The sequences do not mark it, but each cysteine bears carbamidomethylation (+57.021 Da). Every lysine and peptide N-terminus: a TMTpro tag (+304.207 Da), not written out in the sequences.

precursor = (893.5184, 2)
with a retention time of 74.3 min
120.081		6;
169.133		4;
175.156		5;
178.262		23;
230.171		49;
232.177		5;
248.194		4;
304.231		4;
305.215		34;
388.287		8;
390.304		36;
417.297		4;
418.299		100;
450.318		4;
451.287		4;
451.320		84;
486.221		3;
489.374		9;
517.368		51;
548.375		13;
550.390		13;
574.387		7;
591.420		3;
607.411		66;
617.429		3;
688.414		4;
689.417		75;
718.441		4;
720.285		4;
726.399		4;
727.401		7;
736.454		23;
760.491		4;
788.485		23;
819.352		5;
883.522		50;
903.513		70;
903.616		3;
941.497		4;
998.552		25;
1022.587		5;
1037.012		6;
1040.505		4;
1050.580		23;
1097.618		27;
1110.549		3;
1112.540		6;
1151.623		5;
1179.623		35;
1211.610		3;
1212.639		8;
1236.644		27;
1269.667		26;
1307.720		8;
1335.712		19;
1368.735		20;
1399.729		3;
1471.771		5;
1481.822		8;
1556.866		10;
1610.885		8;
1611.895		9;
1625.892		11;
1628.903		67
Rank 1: LVGDVDFEGVK
ID confidence: confident
Mods: only the fixed ones
Molecular formula: C69[13C]14H134N14[15N]4O24
Theoretical neutral mass: 1785.0169 Da
Explained intensity: 74%
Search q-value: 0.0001
From protein: Bifunctional methylenetetrahydrofolate dehydrogenase/cyclohydrolase, mitochondrial (Mthfd2, P18155)
Location: 289-299
Order not shown by the fragments: none
Matched peaks:
b1	418.299
y1	451.320
b4	689.417
b6	903.513
y3	607.411
b2	517.368
y5	883.522
a1	390.304
b8	1179.623
cleaved tag	305.215
b9	1236.644
y7	1097.618
y9	1269.667
y6	998.552
y4	736.454
b5	788.485
b7	1050.580
y10	1368.735
b10	1335.712
y2	550.390
a2	489.374
a10	1307.720
y8	1212.639
b3	574.387
imm. F	120.081
a8	1151.623
a7	1022.587
y4-H2O	718.441
a5	760.491

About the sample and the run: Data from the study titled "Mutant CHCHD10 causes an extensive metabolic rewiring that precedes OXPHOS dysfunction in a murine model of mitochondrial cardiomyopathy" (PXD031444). The sample was obtained from Mus musculus. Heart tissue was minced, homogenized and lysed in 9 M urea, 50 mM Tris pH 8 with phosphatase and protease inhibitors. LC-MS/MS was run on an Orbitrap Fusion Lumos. Conditions of this sample: material: heart. The digesting enzyme was trypsin. Spectra were recorded on Orbitrap Fusion Lumos using HCD fragmentation.